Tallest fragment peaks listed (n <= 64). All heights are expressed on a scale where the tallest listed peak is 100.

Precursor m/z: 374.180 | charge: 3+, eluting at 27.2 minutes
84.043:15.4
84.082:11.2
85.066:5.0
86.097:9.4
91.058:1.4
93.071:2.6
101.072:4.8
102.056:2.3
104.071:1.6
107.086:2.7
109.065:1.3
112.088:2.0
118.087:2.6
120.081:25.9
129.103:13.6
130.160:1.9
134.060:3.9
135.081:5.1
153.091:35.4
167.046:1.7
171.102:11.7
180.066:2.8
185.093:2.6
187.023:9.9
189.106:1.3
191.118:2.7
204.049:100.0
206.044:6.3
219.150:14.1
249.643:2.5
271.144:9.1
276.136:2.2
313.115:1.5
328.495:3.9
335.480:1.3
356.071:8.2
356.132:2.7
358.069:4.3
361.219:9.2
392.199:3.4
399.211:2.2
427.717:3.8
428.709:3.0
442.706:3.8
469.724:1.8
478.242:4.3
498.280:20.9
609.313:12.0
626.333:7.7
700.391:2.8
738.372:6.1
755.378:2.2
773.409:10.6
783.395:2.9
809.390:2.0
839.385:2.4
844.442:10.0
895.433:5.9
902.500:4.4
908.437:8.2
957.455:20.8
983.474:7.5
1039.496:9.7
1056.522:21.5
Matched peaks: 118.087 -> y1, 361.219 -> y3, 498.280 -> y4, 249.643 -> y4^2, 626.333 -> y5, 773.409 -> y6, 844.442 -> y7, 609.313 -> y5-NH3, 478.242 -> y8-H2O^2, 84.043 -> Imm-E-H2O, 101.072 -> Imm-Q, 102.056 -> Imm-E, 112.088 -> Imm-R-NH3, 120.081 -> Imm-F
Match: M[Oxidation]EAFQHRSV (confidence 0.99)
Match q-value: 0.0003
From protein: Signal transducer and activator of transcription 6 (STAT6, P42226)
Position in protein: 489-497
Species: Homo sapiens
Measured neutral mass: 1119.518 Da
Order not shown by the fragments: M1-E2, R7-S8

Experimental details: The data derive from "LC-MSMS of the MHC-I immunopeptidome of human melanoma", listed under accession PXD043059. Sampled organism(s): Homo sapiens. Experimental condition: extract: MHC class I immunoprecipitated peptides. The peptides went into the measurement without being digested by a protease. Mass spectrometer: orbitrap.